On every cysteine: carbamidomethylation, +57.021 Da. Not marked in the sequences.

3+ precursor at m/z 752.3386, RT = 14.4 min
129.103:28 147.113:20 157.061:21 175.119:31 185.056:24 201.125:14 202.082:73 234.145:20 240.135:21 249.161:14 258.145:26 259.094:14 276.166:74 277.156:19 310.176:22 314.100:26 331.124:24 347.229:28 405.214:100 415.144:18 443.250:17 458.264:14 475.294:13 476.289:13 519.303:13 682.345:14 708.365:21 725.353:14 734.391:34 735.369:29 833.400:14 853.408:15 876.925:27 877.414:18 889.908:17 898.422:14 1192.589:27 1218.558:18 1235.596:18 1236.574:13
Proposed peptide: SNEESSEEKGPEVQEYR(cit)EK (very weak, 35%)
Precursor neutral mass: 2253.994 Da
Peak assignments: 147.113 y1, 725.353 y5, 853.408 y6, 1235.596 y10, 682.345 y11++, 898.422 y15++, 202.082 b2, 331.124 b3, 129.103 y1-H2O, 258.145 y2-H2O, 1218.558 y10-NH3, 889.908 y15-NH3++, 185.056 b2-NH3, 314.100 b3-NH3

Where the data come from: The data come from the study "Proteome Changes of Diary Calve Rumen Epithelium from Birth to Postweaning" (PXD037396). The sample analysed here came from Bos taurus. Recorded for this sample: strain: Holstein; material: rumen epithelium. Proteins were proteolysed with trypsin. Acquired on Q Exactive HF with HCD.